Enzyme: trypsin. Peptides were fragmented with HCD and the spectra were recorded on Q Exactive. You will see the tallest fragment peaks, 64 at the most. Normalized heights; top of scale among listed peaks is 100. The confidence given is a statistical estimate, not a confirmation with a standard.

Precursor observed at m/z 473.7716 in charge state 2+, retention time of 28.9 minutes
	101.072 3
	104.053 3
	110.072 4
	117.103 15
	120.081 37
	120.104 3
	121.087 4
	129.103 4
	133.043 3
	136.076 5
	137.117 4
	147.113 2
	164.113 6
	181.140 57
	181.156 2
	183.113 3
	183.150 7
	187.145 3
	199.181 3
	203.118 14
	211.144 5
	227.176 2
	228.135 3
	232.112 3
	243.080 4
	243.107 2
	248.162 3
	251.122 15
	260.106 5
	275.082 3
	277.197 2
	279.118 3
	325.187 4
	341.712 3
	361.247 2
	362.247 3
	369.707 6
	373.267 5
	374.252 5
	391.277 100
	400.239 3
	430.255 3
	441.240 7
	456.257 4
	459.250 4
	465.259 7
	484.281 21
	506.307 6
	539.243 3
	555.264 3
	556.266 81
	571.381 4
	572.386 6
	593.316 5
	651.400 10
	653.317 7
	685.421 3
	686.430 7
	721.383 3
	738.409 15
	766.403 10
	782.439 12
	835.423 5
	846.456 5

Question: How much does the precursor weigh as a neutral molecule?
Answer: It is 945.529 Da, since (m/z − 1.00728) × 2 gives that value.

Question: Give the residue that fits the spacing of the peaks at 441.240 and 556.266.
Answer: Gap of 115.026 observed, consistent with residue mass 115.027 for aspartate (D).

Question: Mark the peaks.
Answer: 181.140 y1, 391.277 y3, 506.307 y4, 400.239 y6^2, 279.118 b2, 441.240 b3, 556.266 b4, 653.317 b5, 766.403 b6, 164.113 y1-NH3, 277.197 y2-NH3, 373.267 y3-H2O, 374.252 y3-NH3, 651.400 y5-NH3, 782.439 y6-NH3, 539.243 b4-NH3, 251.122 a2, 738.409 a6, 465.259 precursor-NH3^2, 183.150 int. PI-CO, 211.144 int. PI, 104.053 imm. M, 120.081 imm. F

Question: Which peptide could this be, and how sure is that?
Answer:
- FMR[+6.0201]DPIR[+6.0201] - 99%

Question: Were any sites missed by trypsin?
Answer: None present.

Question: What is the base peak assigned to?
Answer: The ion observed at m/z 391.277 is y3. It represents the last 3 residues (PIR), charge 1+.